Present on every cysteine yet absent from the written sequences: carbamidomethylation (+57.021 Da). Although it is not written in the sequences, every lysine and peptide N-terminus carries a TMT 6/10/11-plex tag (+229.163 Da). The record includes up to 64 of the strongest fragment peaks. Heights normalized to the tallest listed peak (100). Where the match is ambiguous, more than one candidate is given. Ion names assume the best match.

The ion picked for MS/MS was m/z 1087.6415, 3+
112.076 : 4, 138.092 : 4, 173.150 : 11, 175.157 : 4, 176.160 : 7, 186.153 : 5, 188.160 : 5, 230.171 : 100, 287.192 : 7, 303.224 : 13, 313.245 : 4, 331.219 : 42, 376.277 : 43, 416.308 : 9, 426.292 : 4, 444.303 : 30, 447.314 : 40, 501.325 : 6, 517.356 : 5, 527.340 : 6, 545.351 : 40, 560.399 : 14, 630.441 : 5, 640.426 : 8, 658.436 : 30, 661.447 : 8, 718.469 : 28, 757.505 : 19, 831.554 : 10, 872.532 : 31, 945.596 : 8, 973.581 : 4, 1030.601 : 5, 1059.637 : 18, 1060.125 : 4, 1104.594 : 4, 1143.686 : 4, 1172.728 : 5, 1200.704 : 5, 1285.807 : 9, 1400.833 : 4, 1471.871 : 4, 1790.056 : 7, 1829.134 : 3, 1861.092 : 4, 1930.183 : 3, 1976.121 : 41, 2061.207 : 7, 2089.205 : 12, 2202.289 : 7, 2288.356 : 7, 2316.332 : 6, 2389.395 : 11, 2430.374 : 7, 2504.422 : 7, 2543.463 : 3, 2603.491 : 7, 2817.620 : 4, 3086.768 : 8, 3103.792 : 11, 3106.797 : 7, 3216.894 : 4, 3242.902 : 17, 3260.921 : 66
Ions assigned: y1+ +K at 376.277 | y2+ +A at 447.314 | y3+ +I at 560.399 | y4+ +T at 661.447 | y5+ +G at 718.469 | y6+ +L at 831.554 | y7+ +N at 945.596 | y8+ +N at 1059.637 | y9+ +I at 1172.728 | y10+ +L at 1285.807 | y11+ +D at 1400.833 | y12+ +A at 1471.871 | y13+ +K at 1829.134 | y14+ +T at 1930.183 | y15+ +M at 2061.207 | y18+ +GIG at 2288.356 | y19+ +T at 2389.395 | y20+ +D at 2504.422 | y21+ +V at 2603.491 | y23+ +TI at 2817.620 | b1+ +T at 331.219 | b2+ +L at 444.303 | b3+ +T at 545.351 | b4+ +I at 658.436 | b5+ +V at 757.505 | b6+ +D at 872.532 | b7+ +T at 973.581 | b8+ +G at 1030.601 | b9+ +I at 1143.686 | b10+ +G at 1200.704 | b13+ +MTK at 1790.056 | b14+ +A at 1861.092 | b15+ +D at 1976.121 | b16+ +L at 2089.205 | b17+ +I at 2202.289 | b18+ +N at 2316.332 | b19+ +N at 2430.374 | b20+ +L at 2543.463 | b2-H2O+ at 426.292 | b3-H2O+ at 527.340 | b4-H2O+ at 640.426 | a1+ at 303.224 | a2+ at 416.308 | a3+ at 517.356 | a4+ at 630.441 | prec+ at 3260.921 | cleaved tag at 230.171
Shortlist:
  TLTIVDTGIGMTKADLINNLGTIAK (confidence 50%)
  TLTLVDTGIGMTKADLINNLGTIAK (confidence 50%)
Mass alone cannot separate the I and L versions.
Neutral mass: 3259.903 Da

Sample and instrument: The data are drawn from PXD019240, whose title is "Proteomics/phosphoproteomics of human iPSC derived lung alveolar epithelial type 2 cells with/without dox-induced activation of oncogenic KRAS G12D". Source species: Homo sapiens. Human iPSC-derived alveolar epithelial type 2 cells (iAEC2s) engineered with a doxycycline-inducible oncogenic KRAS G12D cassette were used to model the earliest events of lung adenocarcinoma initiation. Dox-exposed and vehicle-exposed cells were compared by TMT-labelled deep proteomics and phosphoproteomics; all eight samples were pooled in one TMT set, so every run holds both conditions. Conditions of this sample: strain: iPSC line with NKX2-1 GFP and SFTPC tdTomato reporters; material: iPSC-derived alveolar epithelial type 2 cells; genotype: doxycycline-inducible KRAS G12D in AAVS1; extract: whole proteome; tmt mix: doxycycline vs vehicle. Digested with trypsin. Instrument of acquisition: Q Exactive HF-X. The peak lists were processed by MaxQuant, which moves fragments of known charge to their 1+ m/z.